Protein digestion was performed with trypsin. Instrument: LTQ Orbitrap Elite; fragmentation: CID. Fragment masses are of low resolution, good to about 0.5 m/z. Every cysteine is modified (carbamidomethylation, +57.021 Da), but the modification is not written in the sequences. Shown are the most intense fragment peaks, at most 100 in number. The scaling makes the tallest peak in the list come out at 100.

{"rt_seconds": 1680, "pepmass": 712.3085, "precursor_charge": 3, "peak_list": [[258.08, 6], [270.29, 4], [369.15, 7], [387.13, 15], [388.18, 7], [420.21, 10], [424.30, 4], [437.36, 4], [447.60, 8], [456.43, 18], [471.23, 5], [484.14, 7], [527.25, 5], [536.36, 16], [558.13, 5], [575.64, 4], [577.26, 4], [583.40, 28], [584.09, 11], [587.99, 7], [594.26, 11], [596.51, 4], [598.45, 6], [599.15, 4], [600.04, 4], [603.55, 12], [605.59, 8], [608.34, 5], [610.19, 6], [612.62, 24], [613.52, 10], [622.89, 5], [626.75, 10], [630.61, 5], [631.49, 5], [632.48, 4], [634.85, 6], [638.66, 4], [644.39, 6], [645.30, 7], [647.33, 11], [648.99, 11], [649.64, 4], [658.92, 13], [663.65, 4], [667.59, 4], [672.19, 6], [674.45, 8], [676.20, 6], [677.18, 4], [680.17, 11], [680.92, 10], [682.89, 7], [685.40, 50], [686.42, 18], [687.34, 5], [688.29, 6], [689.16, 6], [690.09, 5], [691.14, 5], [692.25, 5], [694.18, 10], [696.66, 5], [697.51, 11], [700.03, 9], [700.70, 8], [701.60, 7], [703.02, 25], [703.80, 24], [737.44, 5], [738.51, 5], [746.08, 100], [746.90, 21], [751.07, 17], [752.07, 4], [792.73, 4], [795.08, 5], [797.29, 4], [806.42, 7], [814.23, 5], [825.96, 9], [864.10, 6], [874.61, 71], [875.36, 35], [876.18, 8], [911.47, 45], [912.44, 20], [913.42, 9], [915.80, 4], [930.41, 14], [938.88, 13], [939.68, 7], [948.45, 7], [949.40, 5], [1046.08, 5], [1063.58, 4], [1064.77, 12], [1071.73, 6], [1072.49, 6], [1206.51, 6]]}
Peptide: CPEPCPPPKCPEPCPSPK selected as M+1
Estimated confidence: high
Formula: C90H140N24O28S4 | Share of listed intensity explained: 46% | Bonds covered: 10 of 17 | Precursor neutral mass: 2133.904 Da (M+1 peak) | Residues whose order the peaks leave open: P8-K9, P11-E12, P13-K18
Peak labels: 685.40: y6, 911.47: y8, 456.43: y8^2, 536.36: y9^2, 648.99: y11^2, 697.51: y12^2, 746.08: y13^2, 825.96: y14^2, 874.61: y15^2, 583.40: y15^3, 938.88: y16^2, 658.92: y17^3, 258.08: b2, 387.13: b3, 484.14: b4, 644.39: b5, 1063.58: b9, 612.62: b10^2, 369.15: b3-H2O, 603.55: b10-H2O^2, 686.42: y6+i, 912.44: y8+i